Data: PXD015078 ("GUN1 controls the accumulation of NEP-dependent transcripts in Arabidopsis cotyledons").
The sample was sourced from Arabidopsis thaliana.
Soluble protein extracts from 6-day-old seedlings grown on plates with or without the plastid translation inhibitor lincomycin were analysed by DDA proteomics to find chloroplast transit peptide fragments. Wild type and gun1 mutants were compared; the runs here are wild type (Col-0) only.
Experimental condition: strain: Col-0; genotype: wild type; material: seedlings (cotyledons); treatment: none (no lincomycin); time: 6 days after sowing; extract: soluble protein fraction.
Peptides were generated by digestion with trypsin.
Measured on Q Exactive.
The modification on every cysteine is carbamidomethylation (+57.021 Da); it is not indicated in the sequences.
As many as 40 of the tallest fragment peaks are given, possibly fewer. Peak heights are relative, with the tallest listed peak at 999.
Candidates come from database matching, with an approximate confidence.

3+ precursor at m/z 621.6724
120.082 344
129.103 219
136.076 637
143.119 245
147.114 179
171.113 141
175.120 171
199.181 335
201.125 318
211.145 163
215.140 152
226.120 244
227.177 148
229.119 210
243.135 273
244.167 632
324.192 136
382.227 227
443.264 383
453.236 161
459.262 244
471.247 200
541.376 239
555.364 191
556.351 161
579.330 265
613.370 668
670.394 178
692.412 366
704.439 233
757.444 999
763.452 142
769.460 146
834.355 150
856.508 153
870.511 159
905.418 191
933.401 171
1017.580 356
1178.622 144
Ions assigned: y1 +K at 147.114, y5 at 541.376, y6 +Y at 704.439, b8 at 933.401, y1-H2O at 129.103, y2-NH3 at 201.125, immonium Y at 136.076
Possible identities:
* VPNNYETDLIYPIIAK - fairly high, 90%
Precursor mass error: +6.9 ppm; Matched intensity: 19%; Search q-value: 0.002; Measured neutral mass: 1861.995 Da